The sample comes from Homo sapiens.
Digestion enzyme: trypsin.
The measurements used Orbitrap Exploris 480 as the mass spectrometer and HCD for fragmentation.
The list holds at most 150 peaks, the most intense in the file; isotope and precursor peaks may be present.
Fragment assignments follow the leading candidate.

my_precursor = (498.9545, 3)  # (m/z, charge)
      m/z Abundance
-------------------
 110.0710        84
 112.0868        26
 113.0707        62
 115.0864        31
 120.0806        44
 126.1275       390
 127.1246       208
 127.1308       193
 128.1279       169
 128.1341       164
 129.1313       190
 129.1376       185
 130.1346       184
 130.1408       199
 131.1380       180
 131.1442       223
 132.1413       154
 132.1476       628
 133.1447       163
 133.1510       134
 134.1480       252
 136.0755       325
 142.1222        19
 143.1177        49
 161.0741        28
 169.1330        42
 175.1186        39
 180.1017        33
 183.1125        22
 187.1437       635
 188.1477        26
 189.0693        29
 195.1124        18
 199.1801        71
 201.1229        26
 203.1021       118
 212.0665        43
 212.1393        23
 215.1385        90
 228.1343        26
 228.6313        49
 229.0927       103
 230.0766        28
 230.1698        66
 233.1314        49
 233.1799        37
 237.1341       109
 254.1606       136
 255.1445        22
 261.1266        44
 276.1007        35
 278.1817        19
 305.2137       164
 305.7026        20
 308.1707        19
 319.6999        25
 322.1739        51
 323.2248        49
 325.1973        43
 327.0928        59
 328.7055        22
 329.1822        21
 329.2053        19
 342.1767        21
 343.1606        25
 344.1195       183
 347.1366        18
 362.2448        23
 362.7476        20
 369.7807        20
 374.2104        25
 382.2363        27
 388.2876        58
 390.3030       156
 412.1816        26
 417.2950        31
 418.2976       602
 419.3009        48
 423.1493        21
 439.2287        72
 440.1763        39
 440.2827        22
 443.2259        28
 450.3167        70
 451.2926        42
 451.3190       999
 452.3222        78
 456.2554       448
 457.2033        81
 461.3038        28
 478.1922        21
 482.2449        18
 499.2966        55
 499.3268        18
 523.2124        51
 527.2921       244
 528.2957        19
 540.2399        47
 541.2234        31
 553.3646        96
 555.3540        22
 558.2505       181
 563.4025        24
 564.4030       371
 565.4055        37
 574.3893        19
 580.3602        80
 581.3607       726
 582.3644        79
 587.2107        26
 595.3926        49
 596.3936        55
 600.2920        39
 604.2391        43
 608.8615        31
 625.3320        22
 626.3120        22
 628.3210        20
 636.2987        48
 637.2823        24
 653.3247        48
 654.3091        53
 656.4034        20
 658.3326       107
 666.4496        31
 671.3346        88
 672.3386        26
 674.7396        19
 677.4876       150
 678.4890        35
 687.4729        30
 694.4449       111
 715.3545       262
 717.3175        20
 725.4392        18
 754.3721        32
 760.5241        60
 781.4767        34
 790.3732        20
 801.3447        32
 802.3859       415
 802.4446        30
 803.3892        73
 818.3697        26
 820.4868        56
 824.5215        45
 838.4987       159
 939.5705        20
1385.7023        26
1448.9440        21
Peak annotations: 451.3190 -> y1, 564.4030 -> y2, 677.4876 -> y3, 824.5215 -> y4, 215.1385 -> b2, 329.1822 -> b3, 443.2259 -> b4, 558.2505 -> b5, 671.3346 -> b6, 818.3697 -> b7, 760.5241 -> y4-CH4SO, 540.2399 -> b5-H2O, 541.2234 -> b5-NH3, 653.3247 -> b6-H2O, 654.3091 -> b6-NH3, 754.3721 -> b7-CH4SO, 801.3447 -> b7-NH3, 187.1437 -> a2, 790.3732 -> a7, 342.1767 -> int LNN, 343.1606 -> int NDI, 344.1195 -> int NND, 374.2104 -> int IM[+15.9949]L, 457.2033 -> int LNND, 305.2137 -> intact tag, 126.1275 -> tag reporter, 127.1246 -> tag reporter, 127.1308 -> tag reporter, 128.1279 -> tag reporter, 128.1341 -> tag reporter, 129.1313 -> tag reporter, 129.1376 -> tag reporter, 130.1346 -> tag reporter, 130.1408 -> tag reporter, 131.1380 -> tag reporter, 131.1442 -> tag reporter, 132.1413 -> tag reporter, 132.1476 -> tag reporter, 133.1447 -> tag reporter, 133.1510 -> tag reporter, 134.1480 -> tag reporter, 188.1477 -> a2 isotope, 452.3222 -> y1 isotope, 565.4055 -> y2 isotope, 672.3386 -> b6 isotope, 678.4890 -> y3 isotope
Ranking:
* TLNNDIM[+15.9949]LIK[+304.2071]	0.99
Modified residues: oxidation on M7 and a TMTpro tag on K10; Calculated mass: 1493.8448 Da; Precursor mass error: -2.1 ppm; Intensity explained: 50%; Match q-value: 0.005; Measured neutral mass: 1493.842 Da; Residues whose order the peaks leave open: T1-L2